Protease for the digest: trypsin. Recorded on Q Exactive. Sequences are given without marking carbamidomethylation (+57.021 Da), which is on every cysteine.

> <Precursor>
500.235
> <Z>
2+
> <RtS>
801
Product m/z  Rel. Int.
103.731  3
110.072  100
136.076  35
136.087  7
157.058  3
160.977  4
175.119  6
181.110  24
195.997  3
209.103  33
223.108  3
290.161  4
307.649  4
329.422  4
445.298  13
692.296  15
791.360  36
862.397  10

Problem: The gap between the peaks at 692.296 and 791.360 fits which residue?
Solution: The spacing comes out at 99.064. That corresponds to valine (V), residue mass 99.068.

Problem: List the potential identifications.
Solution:
  HAVGHCYR (0.99)

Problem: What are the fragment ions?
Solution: y1 = 175.119; y5 = 692.296; y6 = 791.360; y7 = 862.397; b2 = 209.103; b3-H2O = 290.161; a2 = 181.110; imm(H) = 110.072; imm(Y) = 136.076

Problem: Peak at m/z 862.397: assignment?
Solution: At m/z 862.397: y7, corresponding to the last 7 residues (AVGHCYR), charge 1+.